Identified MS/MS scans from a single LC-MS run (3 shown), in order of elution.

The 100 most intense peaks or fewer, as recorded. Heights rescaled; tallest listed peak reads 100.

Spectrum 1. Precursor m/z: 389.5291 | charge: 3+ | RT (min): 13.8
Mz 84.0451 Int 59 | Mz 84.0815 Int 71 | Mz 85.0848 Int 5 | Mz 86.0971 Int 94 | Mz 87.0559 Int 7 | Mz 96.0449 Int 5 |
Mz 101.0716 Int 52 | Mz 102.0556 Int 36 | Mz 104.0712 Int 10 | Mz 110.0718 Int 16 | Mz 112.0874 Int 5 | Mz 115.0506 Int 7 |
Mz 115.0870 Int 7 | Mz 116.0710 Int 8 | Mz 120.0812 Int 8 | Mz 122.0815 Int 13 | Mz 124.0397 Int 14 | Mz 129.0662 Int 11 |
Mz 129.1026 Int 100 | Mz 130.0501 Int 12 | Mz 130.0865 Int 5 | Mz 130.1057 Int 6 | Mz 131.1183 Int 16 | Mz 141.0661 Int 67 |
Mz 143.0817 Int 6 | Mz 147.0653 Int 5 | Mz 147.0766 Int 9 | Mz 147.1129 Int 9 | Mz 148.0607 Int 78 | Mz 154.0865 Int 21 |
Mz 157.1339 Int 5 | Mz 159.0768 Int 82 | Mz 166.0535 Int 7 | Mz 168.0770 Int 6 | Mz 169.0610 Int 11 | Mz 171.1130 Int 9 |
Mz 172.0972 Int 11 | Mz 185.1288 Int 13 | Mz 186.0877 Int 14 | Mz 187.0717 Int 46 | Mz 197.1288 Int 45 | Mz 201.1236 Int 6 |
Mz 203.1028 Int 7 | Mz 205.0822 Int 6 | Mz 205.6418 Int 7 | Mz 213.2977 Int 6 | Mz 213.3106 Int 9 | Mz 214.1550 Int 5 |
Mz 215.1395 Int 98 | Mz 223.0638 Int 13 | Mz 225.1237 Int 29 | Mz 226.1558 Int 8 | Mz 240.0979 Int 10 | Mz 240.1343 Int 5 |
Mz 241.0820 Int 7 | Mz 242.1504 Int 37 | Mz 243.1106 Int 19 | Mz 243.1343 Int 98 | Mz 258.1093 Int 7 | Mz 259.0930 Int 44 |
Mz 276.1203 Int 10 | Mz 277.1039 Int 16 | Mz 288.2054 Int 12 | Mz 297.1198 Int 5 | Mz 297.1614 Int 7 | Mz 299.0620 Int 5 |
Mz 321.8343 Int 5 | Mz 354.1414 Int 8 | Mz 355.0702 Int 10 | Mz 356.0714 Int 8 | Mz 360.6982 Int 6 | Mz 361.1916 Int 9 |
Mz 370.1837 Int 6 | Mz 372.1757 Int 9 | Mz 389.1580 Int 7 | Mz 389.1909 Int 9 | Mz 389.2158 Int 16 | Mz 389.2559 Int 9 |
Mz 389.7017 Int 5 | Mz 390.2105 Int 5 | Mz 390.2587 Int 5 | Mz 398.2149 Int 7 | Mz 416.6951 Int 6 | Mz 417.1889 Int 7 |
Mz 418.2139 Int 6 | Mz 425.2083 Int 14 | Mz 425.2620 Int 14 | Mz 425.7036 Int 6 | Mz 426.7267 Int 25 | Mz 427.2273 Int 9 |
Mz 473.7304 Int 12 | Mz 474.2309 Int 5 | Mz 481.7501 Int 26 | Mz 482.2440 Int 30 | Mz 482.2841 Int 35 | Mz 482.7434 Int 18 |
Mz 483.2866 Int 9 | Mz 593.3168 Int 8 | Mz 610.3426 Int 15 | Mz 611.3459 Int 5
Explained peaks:
m/z 288.2054: y2 +RL
m/z 425.2620: y3 +H
m/z 482.2841: y4 +G
m/z 610.3426: y5 +Q
m/z 398.2149: y7^2+ +GQ
m/z 426.7267: y8^2+ +G
m/z 187.0717: b2 +GE
m/z 593.3168: y5-NH3
m/z 297.1614: y5-NH3^2+
m/z 361.1916: y6-NH3^2+
m/z 418.2139: y8-NH3^2+
m/z 482.2440: y9-NH3^2+
m/z 169.0610: b2-H2O
m/z 297.1198: b3-H2O
m/z 354.1414: b4-H2O
m/z 159.0768: a2
m/z 243.1106: internal-QGG
m/z 84.0451: E-H2O immonium
m/z 86.0971: L/I immonium
m/z 101.0716: Q immonium
m/z 102.0556: E immonium
m/z 110.0718: H immonium
m/z 112.0874: R-NH3 immonium
m/z 427.2273: y8^2+ iso1
m/z 482.7434: y9-NH3^2+ iso1
m/z 483.2866: y4 iso1
m/z 611.3459: y5 iso1
Match: GEQGGQQGHRL
Estimated probability: 99%
Modified residues: none
Calculated mass: 1165.5588 Da
Error: +5.7 ppm
Bond coverage: 7 of 10
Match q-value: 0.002
From protein: Solute carrier family 38 member 10 (SLC38A10, Q9HBR0)
Precursor neutral mass: 1165.565 Da

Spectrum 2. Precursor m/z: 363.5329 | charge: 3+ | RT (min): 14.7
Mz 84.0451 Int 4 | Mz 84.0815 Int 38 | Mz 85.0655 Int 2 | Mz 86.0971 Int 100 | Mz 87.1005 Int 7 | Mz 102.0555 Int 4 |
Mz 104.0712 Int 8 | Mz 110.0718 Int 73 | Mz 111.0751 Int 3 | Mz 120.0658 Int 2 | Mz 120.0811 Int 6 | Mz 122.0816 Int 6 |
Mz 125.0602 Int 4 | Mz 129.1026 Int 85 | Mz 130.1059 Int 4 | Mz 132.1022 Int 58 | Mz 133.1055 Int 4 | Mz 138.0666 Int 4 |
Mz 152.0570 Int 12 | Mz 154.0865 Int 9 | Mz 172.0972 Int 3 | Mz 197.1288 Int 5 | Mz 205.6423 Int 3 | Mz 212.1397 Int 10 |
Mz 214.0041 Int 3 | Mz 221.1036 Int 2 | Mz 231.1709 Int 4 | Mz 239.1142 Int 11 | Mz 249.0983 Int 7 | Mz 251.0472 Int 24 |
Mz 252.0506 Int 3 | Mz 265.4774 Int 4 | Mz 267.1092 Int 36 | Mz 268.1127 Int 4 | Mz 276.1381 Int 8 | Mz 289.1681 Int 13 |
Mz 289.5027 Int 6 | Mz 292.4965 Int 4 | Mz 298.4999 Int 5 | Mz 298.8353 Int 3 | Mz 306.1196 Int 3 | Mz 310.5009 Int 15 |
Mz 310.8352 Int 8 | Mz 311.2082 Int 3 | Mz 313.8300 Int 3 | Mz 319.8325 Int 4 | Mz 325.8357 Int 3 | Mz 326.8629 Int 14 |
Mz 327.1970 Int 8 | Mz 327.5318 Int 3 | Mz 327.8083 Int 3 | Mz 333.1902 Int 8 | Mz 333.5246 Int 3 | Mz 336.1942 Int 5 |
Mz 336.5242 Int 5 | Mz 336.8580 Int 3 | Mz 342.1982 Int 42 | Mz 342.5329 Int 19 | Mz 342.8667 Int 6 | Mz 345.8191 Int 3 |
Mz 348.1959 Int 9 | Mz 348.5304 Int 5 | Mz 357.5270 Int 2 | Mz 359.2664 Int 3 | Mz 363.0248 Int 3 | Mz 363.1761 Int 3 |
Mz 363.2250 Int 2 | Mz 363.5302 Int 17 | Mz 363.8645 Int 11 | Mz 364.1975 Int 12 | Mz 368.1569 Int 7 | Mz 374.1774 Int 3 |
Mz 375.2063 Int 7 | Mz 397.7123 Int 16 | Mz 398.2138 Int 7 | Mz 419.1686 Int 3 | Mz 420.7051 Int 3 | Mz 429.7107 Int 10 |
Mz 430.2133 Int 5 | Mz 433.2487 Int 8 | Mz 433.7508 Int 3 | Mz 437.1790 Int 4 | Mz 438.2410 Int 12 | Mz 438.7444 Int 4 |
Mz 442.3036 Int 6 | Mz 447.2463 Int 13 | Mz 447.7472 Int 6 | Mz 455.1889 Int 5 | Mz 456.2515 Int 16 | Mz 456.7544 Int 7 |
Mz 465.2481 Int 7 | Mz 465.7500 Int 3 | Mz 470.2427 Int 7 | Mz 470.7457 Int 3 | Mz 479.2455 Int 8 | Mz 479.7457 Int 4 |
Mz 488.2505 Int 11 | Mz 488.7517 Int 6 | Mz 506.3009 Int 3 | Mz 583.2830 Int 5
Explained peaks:
m/z 132.1022: y1 +L
m/z 231.1709: y2 +V
m/z 359.2664: y3 +K
m/z 506.3009: y4 +M(+15.99)
m/z 267.1092: b2 +HE
m/z 368.1569: b3 +T
m/z 455.1889: b4 +S
m/z 583.2830: b5 +K
m/z 429.7107: b7^2+ +M(+15.99)K
m/z 479.2455: b8^2+ +V
m/z 442.3036: y4-CH4SO
m/z 249.0983: b2-H2O
m/z 437.1790: b4-H2O
m/z 420.7051: b7-H2O^2+
m/z 470.2427: b8-H2O^2+
m/z 239.1142: a2
m/z 342.1982: p-CH4SO^3+
m/z 357.5270: p-H2O^3+
m/z 363.5302: p^3+
m/z 375.2063: internal-M(+15.99)KV
m/z 84.0451: E-H2O immonium
m/z 84.0815: K-NH3 immonium
m/z 86.0971: L/I immonium
m/z 102.0555: E immonium
m/z 110.0718: H immonium
m/z 87.1005: L/I immonium iso1
m/z 111.0751: H immonium iso1
m/z 133.1055: y1 iso1
m/z 268.1127: b2 iso1
m/z 342.5329: p-CH4SO^3+ iso1
m/z 342.8667: p-CH4SO^3+ iso2
m/z 363.8645: p^3+ iso1
m/z 364.1975: p^3+ iso2
m/z 430.2133: b7^2+ iso1
m/z 470.7457: b8-H2O^2+ iso1
m/z 479.7457: b8^2+ iso1
Match: HETSKM(+15.99)KVL
Estimated probability: 99%
Modified residues: oxidation on M6
Calculated mass: 1087.5696 Da
Error: +6.7 ppm
Bond coverage: 7 of 8
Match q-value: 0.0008
Precursor neutral mass: 1087.577 Da

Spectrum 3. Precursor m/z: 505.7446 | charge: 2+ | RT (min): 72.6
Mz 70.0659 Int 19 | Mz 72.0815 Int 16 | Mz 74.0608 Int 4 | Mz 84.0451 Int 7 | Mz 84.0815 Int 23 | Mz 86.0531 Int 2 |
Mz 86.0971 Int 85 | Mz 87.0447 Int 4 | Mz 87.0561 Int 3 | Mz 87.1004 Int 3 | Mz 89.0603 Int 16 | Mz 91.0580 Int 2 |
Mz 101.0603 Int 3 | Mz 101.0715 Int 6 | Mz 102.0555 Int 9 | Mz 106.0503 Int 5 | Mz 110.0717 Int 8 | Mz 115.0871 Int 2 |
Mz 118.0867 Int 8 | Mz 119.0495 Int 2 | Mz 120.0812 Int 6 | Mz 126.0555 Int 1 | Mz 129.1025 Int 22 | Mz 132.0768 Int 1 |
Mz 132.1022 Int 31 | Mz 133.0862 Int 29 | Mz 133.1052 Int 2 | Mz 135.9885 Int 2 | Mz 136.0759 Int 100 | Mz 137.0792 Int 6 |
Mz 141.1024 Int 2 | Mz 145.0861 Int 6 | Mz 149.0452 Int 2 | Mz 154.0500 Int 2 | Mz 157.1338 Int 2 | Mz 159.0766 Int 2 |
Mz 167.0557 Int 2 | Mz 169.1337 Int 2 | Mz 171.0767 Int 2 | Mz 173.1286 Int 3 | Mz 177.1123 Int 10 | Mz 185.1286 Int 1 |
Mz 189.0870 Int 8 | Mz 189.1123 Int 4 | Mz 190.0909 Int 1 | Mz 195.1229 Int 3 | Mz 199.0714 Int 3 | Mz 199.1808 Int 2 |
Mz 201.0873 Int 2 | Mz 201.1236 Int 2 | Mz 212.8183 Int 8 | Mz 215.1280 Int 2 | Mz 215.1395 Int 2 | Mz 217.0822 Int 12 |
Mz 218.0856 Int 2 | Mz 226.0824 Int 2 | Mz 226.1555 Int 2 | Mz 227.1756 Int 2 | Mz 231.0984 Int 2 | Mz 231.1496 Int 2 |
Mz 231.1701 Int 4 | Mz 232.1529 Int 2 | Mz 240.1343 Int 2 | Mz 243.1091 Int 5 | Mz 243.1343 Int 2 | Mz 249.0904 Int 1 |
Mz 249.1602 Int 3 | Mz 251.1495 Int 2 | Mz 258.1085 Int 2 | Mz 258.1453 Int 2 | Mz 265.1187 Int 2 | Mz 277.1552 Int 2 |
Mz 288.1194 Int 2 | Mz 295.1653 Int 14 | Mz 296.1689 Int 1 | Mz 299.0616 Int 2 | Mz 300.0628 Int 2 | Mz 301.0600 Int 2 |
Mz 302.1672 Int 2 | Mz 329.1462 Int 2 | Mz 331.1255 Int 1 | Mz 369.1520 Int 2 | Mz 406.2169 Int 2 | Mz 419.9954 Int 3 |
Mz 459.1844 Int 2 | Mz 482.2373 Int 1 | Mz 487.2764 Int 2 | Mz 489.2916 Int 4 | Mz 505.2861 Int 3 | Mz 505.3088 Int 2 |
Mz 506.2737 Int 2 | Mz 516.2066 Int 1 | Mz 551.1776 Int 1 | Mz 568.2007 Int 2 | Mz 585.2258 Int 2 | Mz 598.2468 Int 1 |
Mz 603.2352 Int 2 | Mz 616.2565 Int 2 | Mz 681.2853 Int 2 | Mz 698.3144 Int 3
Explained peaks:
m/z 132.1022: y1 +L
m/z 295.1653: y2 +Y
m/z 217.0822: b2 +SE
m/z 331.1255: b3 +N
m/z 459.1844: b4 +Q
m/z 516.2066: b5 +G
m/z 603.2352: b6 +S
m/z 277.1552: y2-H2O
m/z 199.0714: b2-H2O
m/z 585.2258: b6-H2O
m/z 698.3144: b7-H2O
m/z 189.0870: a2
m/z 173.1286: internal-SI-CO
m/z 201.1236: internal-SI
m/z 240.1343: internal-GSI-H2O
m/z 243.1091: internal-NQ
m/z 258.1453: internal-GSI
m/z 84.0451: E-H2O immonium
m/z 86.0971: L/I immonium
m/z 87.0561: N immonium
m/z 101.0715: Q immonium
m/z 102.0555: E immonium
m/z 136.0759: Y immonium
m/z 87.1004: L/I immonium iso1
m/z 133.1052: y1 iso1
m/z 137.0792: Y immonium iso1
m/z 190.0909: a2 iso1
m/z 218.0856: b2 iso1
m/z 296.1689: y2 iso1
Match: SENQGSIYL
Estimated probability: 99%
Modified residues: none
Calculated mass: 1009.4716 Da
Error: +3.0 ppm
Bond coverage: 7 of 8
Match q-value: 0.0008
From protein: RNA exonuclease 5 (REXO5, Q96IC2)
Precursor neutral mass: 1009.475 Da

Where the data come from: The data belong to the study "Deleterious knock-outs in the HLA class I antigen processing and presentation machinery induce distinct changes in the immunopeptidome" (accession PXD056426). Sample: Homo sapiens. The sample: strain: HAP1; material: cultured cells; extract: HLA class I immunopeptides (W6/32 immunoprecipitation). Enzyme field: none; sample not digested. Data were collected with HCD fragmentation on Q Exactive HF.